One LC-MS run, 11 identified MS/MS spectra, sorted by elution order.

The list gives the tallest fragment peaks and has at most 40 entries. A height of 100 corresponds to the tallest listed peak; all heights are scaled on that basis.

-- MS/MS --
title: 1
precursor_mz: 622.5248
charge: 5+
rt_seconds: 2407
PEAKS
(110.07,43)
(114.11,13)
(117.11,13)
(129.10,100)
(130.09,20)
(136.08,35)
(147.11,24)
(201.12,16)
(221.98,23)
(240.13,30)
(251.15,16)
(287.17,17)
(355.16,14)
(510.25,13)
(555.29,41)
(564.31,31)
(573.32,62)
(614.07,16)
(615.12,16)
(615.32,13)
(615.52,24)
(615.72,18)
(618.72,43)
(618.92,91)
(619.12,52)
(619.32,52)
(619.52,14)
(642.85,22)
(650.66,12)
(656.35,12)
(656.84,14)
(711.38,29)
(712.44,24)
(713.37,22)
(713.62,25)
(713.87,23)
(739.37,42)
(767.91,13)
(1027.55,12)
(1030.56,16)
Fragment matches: 147.11 [y1 +K] | 573.32 [y5] | 287.17 [y5++] | 1027.55 [y8 +YYK] | 642.85 [y11++ +SGI] | 711.38 [y12++ +H] | 767.91 [y13++ +I] | 564.31 [y15+++ +GV] | 129.10 [y1-H2O] | 130.09 [y1-NH3] | 240.13 [b2-H2O] | 355.16 [b3-H2O] | 618.72 [p-H2O^5] | 618.92 [p-NH3^5] | 201.12 [int. SL] | 251.15 [int. IH] | 110.07 [imm H] | 136.08 [imm Y] | 619.12 [p-NH3^5 isotope] | 619.32 [p-NH3^5 2nd isotope] | 619.52 [p-NH3^5 3rd isotope]
Peptide candidates:
1) EKDLAVHQTGHNSGVIHSGIYYKPESLK selected as M+1, very likely, 90%

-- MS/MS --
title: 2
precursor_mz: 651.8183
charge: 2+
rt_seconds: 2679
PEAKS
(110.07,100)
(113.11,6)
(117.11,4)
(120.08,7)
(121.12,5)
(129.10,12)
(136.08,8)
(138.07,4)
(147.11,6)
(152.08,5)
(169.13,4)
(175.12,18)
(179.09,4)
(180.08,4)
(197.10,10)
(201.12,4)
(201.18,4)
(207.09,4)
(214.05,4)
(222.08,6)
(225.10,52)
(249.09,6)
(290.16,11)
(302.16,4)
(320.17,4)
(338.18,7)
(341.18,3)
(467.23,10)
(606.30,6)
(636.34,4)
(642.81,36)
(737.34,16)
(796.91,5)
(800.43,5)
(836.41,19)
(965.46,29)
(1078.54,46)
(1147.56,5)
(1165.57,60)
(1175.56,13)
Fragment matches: 175.12 [y1 +R] | 606.30 [y5] | 737.34 [y6 +M] | 836.41 [y7 +V] | 965.46 [y8 +E] | 1078.54 [y9 +L] | 1165.57 [y10 +S] | 225.10 [b2 +HS] | 338.18 [b3 +L] | 467.23 [b4 +E] | 1147.56 [y10-H2O] | 207.09 [b2-H2O] | 320.17 [b3-H2O] | 197.10 [a2] | 642.81 [p-H2O++] | 201.12 [int. SL] | 110.07 [imm H]
Peptide candidates:
1) HSLEVMNSMVR, near certain, 99%

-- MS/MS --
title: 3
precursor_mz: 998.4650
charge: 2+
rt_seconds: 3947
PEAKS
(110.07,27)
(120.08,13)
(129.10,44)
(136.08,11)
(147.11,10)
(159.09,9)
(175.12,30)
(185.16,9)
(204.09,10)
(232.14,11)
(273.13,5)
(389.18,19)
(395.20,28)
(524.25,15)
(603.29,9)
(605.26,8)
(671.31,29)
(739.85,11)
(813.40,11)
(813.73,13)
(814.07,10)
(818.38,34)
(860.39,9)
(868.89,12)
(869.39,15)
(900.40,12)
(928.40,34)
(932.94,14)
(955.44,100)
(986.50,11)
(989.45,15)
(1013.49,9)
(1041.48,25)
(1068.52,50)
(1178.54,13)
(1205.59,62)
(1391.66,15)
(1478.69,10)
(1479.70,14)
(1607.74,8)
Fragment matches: 175.12 [y1 +R] | 232.14 [y2 +G] | 395.20 [y3 +Y] | 524.25 [y4 +E] | 671.31 [y5 +F] | 818.38 [y6 +F] | 955.44 [y7 +H] | 1068.52 [y8 +I] | 1205.59 [y9 +H] | 603.29 [y9++] | 1391.66 [y10 +W] | 1478.69 [y11 +S] | 739.85 [y11++] | 1607.74 [y12 +E] | 868.89 [y13++ +E] | 932.94 [y14++ +K] | 389.18 [b3 +MKE] | 605.26 [b5 +ES] | 928.40 [b7 +WH] | 1041.48 [b8 +I] | 1178.54 [b9 +H] | 860.39 [y13-NH3++] | 900.40 [a7] | 1013.49 [a8] | 989.45 [p-H2O++] | 110.07 [imm H] | 120.08 [imm F] | 136.08 [imm Y] | 159.09 [imm W] | 869.39 [y13++ isotope] | 1479.70 [y11 isotope]
Peptide candidates:
1) MKEESWHIHFFEYGR, near certain, 99%

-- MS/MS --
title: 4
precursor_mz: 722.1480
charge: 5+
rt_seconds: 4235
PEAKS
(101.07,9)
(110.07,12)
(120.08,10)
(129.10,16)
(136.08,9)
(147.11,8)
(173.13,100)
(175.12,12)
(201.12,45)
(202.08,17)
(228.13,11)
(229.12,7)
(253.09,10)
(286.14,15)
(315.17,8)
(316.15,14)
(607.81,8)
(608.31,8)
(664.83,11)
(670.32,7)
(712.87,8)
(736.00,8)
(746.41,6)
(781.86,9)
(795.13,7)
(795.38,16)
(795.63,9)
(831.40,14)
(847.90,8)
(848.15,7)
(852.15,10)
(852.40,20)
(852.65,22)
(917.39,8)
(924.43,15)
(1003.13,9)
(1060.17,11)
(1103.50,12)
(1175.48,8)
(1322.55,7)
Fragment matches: 175.12 [y1 +R] | 917.39 [y7] | 1175.48 [y9 +EE] | 1322.55 [y10 +F] | 1103.50 [y19++] | 736.00 [y19+++] | 1003.13 [y27+++] | 201.12 [b2 +TV] | 316.15 [b3 +D] | 173.13 [a2] | 229.12 [int. DL] | 286.14 [int. DLG] | 110.07 [imm H] | 120.08 [imm F] | 136.08 [imm Y]
Peptide candidates:
1) TVDLGLTGNHGVVHPSLADSANKFEENTYC[Carbamidomethyl]FGR selected as M+1, very likely, 90%

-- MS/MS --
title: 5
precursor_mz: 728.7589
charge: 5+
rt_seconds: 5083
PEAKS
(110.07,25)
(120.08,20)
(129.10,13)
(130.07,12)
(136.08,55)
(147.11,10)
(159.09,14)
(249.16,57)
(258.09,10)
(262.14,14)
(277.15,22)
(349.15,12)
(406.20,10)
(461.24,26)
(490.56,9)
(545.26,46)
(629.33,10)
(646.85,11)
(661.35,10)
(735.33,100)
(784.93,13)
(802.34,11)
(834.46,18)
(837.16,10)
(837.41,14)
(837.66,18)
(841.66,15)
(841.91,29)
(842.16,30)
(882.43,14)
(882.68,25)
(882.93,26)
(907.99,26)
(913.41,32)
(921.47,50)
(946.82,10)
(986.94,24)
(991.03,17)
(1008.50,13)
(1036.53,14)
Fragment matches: 147.11 [y1 +K] | 262.14 [y2 +D] | 545.26 [y5 +PGE] | 802.34 [y7 +PC[Carbamidomethyl]] | 735.33 [y13++] | 490.56 [y13+++] | 913.41 [y16++ +PC[Carbamidomethyl]V] | 986.94 [y17++ +F] | 277.15 [b2 +LY] | 406.20 [b3 +E] | 834.46 [b14++] | 907.99 [b15++ +F] | 1036.53 [b17++ +PC[Carbamidomethyl]] | 946.82 [b24+++] | 129.10 [y1-H2O] | 249.16 [a2] | 258.09 [int. PC[Carbamidomethyl]] | 110.07 [imm H] | 120.08 [imm F] | 136.08 [imm Y]
Peptide candidates:
1) LYELNKDSELLIHVFPC[Carbamidomethyl]VPERPGMPC[Carbamidomethyl]PGEDK, very likely, 90%

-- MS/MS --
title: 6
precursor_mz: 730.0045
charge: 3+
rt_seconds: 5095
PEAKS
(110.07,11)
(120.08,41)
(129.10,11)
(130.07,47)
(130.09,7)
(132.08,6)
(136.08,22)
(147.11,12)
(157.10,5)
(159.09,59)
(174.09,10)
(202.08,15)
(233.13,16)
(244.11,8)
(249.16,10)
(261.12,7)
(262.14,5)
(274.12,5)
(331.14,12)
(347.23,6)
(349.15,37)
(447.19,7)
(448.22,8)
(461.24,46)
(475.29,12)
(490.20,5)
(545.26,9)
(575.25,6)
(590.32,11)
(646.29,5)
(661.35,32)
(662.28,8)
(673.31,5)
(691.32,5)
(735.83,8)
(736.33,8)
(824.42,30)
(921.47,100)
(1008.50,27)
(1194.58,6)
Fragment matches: 147.11 [y1 +K] | 347.23 [y3 +SI] | 475.29 [y4 +Q] | 590.32 [y5 +D] | 661.35 [y6 +A] | 824.42 [y7 +Y] | 921.47 [y8 +P] | 461.24 [y8++] | 1008.50 [y9 +S] | 1194.58 [y10 +W] | 202.08 [b2 +NS] | 349.15 [b3 +F] | 448.22 [b4 +V] | 691.32 [b6 +GW] | 129.10 [y1-H2O] | 130.09 [y1-NH3] | 331.14 [b3-H2O] | 673.31 [b6-H2O] | 174.09 [a2] | 157.10 [int. VG] | 233.13 [int. PY-CO] | 244.11 [int. GW] | 261.12 [int. PY] | 274.12 [int. WS] | 447.19 [int. PYAD] | 490.20 [int. WSTD] | 575.25 [int. PYADQ] | 662.28 [int. PYADQS] | 120.08 [imm F] | 136.08 [imm Y] | 159.09 [imm W]
Peptide candidates:
1) NSFVGWSTDWSPYADQSIK, near certain, 99%

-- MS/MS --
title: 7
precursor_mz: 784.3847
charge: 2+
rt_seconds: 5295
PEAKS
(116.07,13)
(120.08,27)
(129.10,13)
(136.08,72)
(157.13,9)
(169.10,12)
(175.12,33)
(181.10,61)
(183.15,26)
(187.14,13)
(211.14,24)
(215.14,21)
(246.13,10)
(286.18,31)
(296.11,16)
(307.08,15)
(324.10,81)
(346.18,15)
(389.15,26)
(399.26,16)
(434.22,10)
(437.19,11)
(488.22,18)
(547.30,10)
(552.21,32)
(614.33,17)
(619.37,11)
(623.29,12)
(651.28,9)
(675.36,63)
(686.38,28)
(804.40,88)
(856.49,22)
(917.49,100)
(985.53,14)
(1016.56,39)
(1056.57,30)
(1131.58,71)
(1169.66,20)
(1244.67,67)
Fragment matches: 175.12 [y1 +R] | 434.22 [y3 +QM] | 547.30 [y4 +L] | 675.36 [y6 +GA] | 804.40 [y7 +E] | 917.49 [y8 +I] | 1016.56 [y9 +V] | 1131.58 [y10 +D] | 1244.67 [y11 +L] | 324.10 [b2 +YC[Carbamidomethyl]] | 437.19 [b3 +L] | 552.21 [b4 +D] | 651.28 [b5 +V] | 614.33 [y11-NH3++] | 296.11 [a2] | 623.29 [a5] | 389.15 [int. C[Carbamidomethyl]LD] | 488.22 [int. C[Carbamidomethyl]LDV] | 136.08 [imm Y]
Peptide candidates:
1) YC[Carbamidomethyl]LDVIEGALQMR, near certain, 99%

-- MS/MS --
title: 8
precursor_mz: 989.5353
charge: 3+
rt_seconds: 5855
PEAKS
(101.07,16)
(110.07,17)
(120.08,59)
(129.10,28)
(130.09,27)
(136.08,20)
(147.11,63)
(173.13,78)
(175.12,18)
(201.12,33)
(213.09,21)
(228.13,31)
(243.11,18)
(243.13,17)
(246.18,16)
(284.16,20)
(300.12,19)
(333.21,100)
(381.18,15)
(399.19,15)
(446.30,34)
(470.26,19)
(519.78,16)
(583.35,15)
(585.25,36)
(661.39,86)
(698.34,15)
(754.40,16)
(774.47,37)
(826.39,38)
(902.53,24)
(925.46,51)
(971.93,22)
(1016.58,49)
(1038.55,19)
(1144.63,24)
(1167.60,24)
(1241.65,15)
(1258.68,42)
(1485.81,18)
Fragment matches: 147.11 [y1 +K] | 246.18 [y2 +V] | 333.21 [y3 +S] | 446.30 [y4 +I] | 661.39 [y6 +SQ] | 774.47 [y7 +I] | 902.53 [y8 +Q] | 1016.58 [y9 +N] | 1144.63 [y10 +Q] | 1258.68 [y11 +N] | 1485.81 [y13 +NL] | 201.12 [b2 +SI] | 129.10 [y1-H2O] | 130.09 [y1-NH3] | 1241.65 [y11-NH3] | 173.13 [a2] | 213.09 [int. PD] | 228.13 [int. QV] | 243.11 [int. NQ] | 243.13 [int. EL] | 300.12 [int. PDS] | 399.19 [int. PDSV] | 470.26 [int. ELQV] | 585.25 [int. PDSVGE] | 101.07 [imm Q]
Peptide candidates:
1) SIPDSVGELQVIELNLNQNQISQISVK selected as M+1, very likely, 90%

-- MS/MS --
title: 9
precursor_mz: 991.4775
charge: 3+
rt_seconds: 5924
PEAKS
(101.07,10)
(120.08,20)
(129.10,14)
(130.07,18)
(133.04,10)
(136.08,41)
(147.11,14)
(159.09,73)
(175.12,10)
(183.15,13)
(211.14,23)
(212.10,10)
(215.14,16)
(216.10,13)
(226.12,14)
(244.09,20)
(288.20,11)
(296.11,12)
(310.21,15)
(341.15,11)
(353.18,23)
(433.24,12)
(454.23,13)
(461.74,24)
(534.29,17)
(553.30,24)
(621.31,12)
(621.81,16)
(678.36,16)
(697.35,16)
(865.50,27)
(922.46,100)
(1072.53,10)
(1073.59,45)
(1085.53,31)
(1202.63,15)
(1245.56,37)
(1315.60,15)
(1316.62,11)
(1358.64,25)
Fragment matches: 147.11 [y1 +K] | 433.24 [y4 +TNA] | 534.29 [y5 +T] | 697.35 [y6 +Y] | 922.46 [y8 +PQ] | 461.74 [y8++] | 1085.53 [y9 +Y] | 1245.56 [y10 +C[Carbamidomethyl]] | 1358.64 [y11 +L] | 244.09 [b2 +NE] | 341.15 [b3 +P] | 454.23 [b4 +L] | 553.30 [b5 +V] | 1072.53 [b10] | 129.10 [y1-H2O] | 216.10 [a2] | 183.15 [int. PL-CO] | 211.14 [int. PL] | 226.12 [int. PQ] | 310.21 [int. PLV] | 101.07 [imm Q] | 133.04 [imm C(cam)] | 136.08 [imm Y] | 159.09 [imm W]
Peptide candidates:
1) NEPLVLEGGYENWLLC[Carbamidomethyl]YPQYTTNAK, near certain, 99%

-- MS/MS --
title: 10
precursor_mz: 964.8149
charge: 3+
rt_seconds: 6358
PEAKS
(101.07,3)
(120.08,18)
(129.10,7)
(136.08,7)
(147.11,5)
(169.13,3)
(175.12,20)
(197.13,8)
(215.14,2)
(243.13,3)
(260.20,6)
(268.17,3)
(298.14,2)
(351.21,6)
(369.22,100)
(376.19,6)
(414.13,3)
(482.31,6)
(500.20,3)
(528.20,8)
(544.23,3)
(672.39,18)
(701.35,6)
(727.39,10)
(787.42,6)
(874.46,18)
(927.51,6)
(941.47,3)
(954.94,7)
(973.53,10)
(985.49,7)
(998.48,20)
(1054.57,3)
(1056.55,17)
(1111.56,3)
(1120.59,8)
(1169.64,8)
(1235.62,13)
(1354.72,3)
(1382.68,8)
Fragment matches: 175.12 [y1 +R] | 369.22 [y3 +PP] | 482.31 [y4 +I] | 727.39 [y6 +NM] | 927.51 [y8 +SI] | 1056.55 [y9 +E] | 1169.64 [y10 +I] | 1354.72 [y12 +GQ] | 544.23 [b5] | 985.49 [b9] | 351.21 [y3-H2O] | 197.13 [int. LT-H2O] | 215.14 [int. LT] | 243.13 [int. IE] | 101.07 [imm Q] | 120.08 [imm F]
Peptide candidates:
1) ATQQDLTNLFEEFGQIESINMIPPR selected as M+1, very likely, 90%

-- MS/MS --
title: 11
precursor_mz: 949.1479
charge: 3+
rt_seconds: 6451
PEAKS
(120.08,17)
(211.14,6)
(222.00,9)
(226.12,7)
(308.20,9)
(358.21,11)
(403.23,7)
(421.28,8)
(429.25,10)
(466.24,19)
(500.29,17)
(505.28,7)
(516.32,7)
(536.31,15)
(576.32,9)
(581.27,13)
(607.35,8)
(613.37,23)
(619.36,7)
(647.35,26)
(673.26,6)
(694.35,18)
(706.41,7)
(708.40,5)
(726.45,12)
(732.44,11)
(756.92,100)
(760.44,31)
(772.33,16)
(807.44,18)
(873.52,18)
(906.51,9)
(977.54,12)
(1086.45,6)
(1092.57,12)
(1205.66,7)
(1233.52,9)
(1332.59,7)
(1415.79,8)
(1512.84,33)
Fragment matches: 466.24 [y3 +YQR] | 581.27 [y4 +D] | 694.35 [y5 +I] | 807.44 [y6 +L] | 906.51 [y7 +V] | 977.54 [y8 +A] | 1092.57 [y9 +D] | 1205.66 [y10 +L] | 1415.79 [y12 +PL] | 708.40 [y12++] | 1512.84 [y13 +P] | 756.92 [y13++] | 673.26 [b6] | 772.33 [b7 +V] | 1086.45 [b10 +AEN] | 1233.52 [b11 +F] | 1332.59 [b12 +V] | 211.14 [int. PL] | 226.12 [int. PQ] | 308.20 [int. PPL] | 421.28 [int. PPLL] | 536.31 [int. PPLLD] | 607.35 [int. PPLLDA] | 120.08 [imm F]
Peptide candidates:
1) SNDPQMVAENFVPPLLDAVLIDYQR selected as M+1, very likely, 90%

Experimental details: Species sampled: Homo sapiens. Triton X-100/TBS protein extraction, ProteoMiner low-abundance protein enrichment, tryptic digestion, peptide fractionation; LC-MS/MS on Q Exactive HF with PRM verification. Experimental condition: material: kidney tissue; method: LC-MS/MS, Q Exactive HF. Peptides were generated by digestion with trypsin. Fragmented using HCD.